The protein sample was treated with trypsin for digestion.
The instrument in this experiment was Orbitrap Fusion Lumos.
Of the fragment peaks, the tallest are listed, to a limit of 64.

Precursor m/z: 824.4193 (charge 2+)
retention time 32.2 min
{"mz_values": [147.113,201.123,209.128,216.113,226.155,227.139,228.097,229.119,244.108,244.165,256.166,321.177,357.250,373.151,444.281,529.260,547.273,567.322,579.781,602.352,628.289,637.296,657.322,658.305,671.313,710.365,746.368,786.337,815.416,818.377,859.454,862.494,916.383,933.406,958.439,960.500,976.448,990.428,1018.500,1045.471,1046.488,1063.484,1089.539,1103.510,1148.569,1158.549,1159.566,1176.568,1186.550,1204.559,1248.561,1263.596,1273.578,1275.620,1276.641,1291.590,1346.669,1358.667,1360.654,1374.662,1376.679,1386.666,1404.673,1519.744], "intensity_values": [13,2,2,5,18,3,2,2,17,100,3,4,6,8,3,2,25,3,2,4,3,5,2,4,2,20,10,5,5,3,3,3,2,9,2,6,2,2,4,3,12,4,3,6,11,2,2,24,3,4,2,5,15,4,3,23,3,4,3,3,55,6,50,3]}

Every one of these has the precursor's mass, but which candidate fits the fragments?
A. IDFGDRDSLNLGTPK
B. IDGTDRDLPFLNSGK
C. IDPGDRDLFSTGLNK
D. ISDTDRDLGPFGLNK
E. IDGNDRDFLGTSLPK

E
In terms of matched b and y ions, the counts are 5 for A, 4 for B, 3 for C, 3 for D and 16 for E.

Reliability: 99%
Peaks accounted for: 244.165 = y2; 1376.679 = a13; 1404.673 = b13; 1176.568 = a11; 1291.590 = b12; 710.365 = y13^2; 226.155 = y2-H2O; 1273.578 = b12-H2O; 147.113 = y1; 1046.488 = b9; 933.406 = b8; 1103.510 = b10; 357.250 = y3; 1386.666 = b13-H2O; 960.500 = y9-NH3; 1263.596 = a12; 786.337 = b7; 637.296 = b12-H2O^2; 815.416 = precursor-H2O^2; 1204.559 = b11; 602.352 = y6; 1018.500 = a9; 444.281 = y4; 1186.550 = b11-H2O; 227.139 = y2-NH3; 567.322 = y10^2; 229.119 = b2; 671.313 = b6; 201.123 = a2; 916.383 = b8-NH3